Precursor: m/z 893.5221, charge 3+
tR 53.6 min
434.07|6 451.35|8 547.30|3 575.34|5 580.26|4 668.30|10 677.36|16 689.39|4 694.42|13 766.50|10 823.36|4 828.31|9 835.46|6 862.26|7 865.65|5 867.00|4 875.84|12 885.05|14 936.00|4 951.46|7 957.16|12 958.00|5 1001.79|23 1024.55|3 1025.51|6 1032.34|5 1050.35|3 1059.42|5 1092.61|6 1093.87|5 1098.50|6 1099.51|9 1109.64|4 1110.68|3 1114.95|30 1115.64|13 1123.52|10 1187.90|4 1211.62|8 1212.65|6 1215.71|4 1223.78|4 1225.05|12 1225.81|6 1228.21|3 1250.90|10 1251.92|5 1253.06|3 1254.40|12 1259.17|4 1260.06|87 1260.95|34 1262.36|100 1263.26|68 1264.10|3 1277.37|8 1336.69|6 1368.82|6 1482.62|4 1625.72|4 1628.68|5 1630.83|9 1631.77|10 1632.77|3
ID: [TMTpro]-EQDK[TMTpro]LK[TMTpro]EEWEK[TMTpro] - secure
Chemical formula: C96[13C]28H200N20[15N]8O35 | Precursor error: +0.4 ppm | Intensity explained: 20% | Cleavages seen: 8 of 10 | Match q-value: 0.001 | From protein: LIM and calponin homology domains-containing protein 1 (LIMCH1, Q9UPQ0) | Position in protein: 795-805 | Measured neutral mass: 2677.544 Da | Stretches of unproven order: L5-K6
Peak identities:
ion	m/z
y(1)	451.35
y(2)	580.26
y(3)	766.50
y(5)	1024.55
y(8)^2	1001.79
y(8)^3	668.30
y(9)^2	1059.42
y(10)^2	1123.52
b(3)	677.36
b(4)	1109.64
b(6)^2	828.31
b(8)^2	957.16
b(4)-17	1092.61
b(10)^2 or y(10)-17^2	1114.95

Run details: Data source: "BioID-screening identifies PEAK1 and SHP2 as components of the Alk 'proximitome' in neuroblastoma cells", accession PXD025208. The material is from Homo sapiens. Conditions of this sample: strain: neuroblastoma cell line expressing inducible ALK-BirA*; material: cells; extract: streptavidin pull-down of biotinylated proteins. Enzyme: trypsin. Data were collected with CID fragmentation on Orbitrap Fusion Lumos. Low-resolution MS/MS; allow 0.5 m/z on fragment masses.